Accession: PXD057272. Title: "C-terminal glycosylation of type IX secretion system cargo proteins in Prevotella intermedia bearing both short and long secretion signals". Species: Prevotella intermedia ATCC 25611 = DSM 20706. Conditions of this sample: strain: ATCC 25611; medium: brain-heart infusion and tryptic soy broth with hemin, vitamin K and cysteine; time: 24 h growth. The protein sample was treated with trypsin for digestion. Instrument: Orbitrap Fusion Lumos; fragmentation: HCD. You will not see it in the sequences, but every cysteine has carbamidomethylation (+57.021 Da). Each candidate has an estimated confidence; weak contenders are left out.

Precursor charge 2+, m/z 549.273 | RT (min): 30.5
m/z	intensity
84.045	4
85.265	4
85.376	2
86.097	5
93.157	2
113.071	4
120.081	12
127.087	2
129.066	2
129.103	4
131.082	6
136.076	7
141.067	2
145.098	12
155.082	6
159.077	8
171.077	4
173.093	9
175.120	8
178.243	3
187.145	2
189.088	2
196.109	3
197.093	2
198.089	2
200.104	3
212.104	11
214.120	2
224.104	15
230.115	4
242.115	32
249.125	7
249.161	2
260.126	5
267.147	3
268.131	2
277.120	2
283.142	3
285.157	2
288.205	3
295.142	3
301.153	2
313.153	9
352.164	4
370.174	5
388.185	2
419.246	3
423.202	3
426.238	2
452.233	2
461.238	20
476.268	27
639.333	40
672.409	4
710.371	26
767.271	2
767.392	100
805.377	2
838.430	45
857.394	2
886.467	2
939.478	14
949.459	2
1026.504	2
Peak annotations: y_1 +R (175.120); y_2 +L (288.205); y_3 +M (419.246); y_4 +G (476.268); y_5 +Y (639.333); y_6 +A (710.371); y_7 +G (767.392); y_8 +A (838.430); y_9 +T (939.478); y_10 +S (1026.504); b_2 +AS (159.077); b_3 +T (260.126); b_5 +AG (388.185); y_9-H2O++ (461.238); b_2-H2O (141.067); b_3-H2O (242.115); b_4-H2O (313.153); b_5-H2O (370.174); a_2 (131.082); internal AG (129.066); internal TA-CO (145.098); internal TA-H2O (155.082); internal ST-H2O (171.077); internal TA (173.093); internal ST (189.088); internal AGA (200.104); internal TAG-H2O (212.104); internal TAG (230.115); internal TAGA (301.153); imm L/I (86.097); imm Y (136.076)
Match: ASTAGAYGMLR (confident, 99%)
Modifications: none
Formula: C46H76N14O15S
Calculated monoisotopic mass: 1096.5335 Da
Share of listed intensity explained: 79%
Bond coverage: 10 of 10
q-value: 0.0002